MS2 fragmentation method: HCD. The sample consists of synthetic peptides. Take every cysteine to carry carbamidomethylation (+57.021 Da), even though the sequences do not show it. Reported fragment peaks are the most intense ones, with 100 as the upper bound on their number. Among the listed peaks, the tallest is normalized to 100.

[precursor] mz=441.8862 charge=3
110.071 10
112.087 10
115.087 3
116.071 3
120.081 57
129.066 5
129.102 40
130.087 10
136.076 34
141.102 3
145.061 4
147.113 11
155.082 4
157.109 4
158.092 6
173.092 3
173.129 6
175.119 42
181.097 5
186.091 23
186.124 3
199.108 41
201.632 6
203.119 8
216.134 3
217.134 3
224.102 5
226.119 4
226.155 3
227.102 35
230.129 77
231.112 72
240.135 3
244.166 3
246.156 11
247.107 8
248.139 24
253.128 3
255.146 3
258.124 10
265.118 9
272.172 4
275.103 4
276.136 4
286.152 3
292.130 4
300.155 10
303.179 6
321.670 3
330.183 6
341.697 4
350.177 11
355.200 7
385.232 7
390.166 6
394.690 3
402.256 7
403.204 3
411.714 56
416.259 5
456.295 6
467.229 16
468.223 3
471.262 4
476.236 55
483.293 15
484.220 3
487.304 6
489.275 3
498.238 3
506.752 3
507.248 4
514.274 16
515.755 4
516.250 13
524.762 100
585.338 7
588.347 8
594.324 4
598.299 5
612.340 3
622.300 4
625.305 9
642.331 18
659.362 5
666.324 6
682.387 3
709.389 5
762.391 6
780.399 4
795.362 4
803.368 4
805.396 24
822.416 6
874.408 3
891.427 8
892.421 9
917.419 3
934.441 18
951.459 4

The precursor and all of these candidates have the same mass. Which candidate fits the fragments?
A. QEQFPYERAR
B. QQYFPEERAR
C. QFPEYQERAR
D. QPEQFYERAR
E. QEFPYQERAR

C fits best.

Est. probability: 99%
Explained peaks:
m/z 112.087: imm(R-NH3)
m/z 120.081: imm(F)
m/z 136.076: imm(Y)
m/z 157.109: y1-H2O
m/z 158.092: y1-NH3
m/z 175.119: y1
m/z 199.108: internal-PE-CO
m/z 201.632: y3++
m/z 227.102: internal-PE
m/z 246.156: y2
m/z 248.139: a2
m/z 258.124: b2-H2O
m/z 276.136: b2
m/z 286.152: internal-ER
m/z 292.130: internal-YQ
m/z 321.670: y5-NH3++
m/z 330.183: y5++
m/z 350.177: y8+++
m/z 385.232: y3-NH3
m/z 390.166: internal-PEY
m/z 402.256: y3
m/z 403.204: y6-NH3++
m/z 411.714: y6++
m/z 467.229: y7-H2O++
m/z 476.236: y7++
m/z 484.220: b4-H2O
m/z 514.274: y4-NH3
m/z 515.755: y8-H2O++
m/z 516.250: y8-NH3++
m/z 524.762: y8++
m/z 598.299: y9++
m/z 642.331: y5-NH3
m/z 659.362: y5
m/z 803.368: internal-PEYQER
m/z 805.396: y6-NH3
m/z 822.416: y6
m/z 934.441: y7-NH3
m/z 951.459: y7